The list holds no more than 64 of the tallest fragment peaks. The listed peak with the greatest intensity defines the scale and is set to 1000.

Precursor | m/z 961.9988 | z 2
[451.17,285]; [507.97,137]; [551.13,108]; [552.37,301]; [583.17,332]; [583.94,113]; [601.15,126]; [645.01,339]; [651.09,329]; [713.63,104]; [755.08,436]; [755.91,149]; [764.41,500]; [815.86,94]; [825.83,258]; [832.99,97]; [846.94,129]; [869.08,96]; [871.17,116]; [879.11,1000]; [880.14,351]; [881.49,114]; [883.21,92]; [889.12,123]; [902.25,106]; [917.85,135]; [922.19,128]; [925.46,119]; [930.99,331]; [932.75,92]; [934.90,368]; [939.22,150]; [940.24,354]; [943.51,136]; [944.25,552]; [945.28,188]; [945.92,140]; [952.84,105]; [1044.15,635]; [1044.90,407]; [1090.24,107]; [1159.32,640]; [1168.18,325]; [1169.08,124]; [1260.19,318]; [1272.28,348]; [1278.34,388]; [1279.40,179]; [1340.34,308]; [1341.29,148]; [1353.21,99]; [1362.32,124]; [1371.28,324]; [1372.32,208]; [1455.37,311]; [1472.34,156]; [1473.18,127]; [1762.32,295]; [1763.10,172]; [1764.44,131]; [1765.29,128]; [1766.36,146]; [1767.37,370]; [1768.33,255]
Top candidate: (tmtpro)-YDGDAW(diox)DIVTK(tmtpro)
Certainty: 90%
Modifications: a TMTpro tag on the N-terminus, dioxidation on W6 and a TMTpro tag on K11 | Monoisotopic mass: 1921.9919 Da | Intensity explained: 49% | Bonds covered: 8 of 10 | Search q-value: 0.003
Ion assignments:
y5 879.11
b7 1159.32
b6 1044.15
y4 764.41
b4 755.08
y5 isotope 880.14
b8 1272.28
b2 583.17
y3 651.09
y7 1168.18
b9 1371.28
y10 1455.37
y9 1340.34
y2 552.37
y1 451.17
b9 isotope 1372.32
b10 1472.34
b4 isotope 755.91
y9 isotope 1341.29
b10 isotope 1473.18
y7 isotope 1169.08
precursor-H2O++ 952.84
b9-H2O 1353.21

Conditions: Sample from Bacillus phage SPO1. Sample conditions: material: phage-infected cell lysate; extract: soluble protein after heat treatment (PISA); multiplexed conditions: buffer control, 3′3′-cGAMP 200 µM, 3′3′-cGG 200 µM; heat gradient 48–58 °C. Peptides were produced with trypsin as the protease. Measured on Orbitrap Eclipse (CID). Fragment tolerance: 0.5 m/z.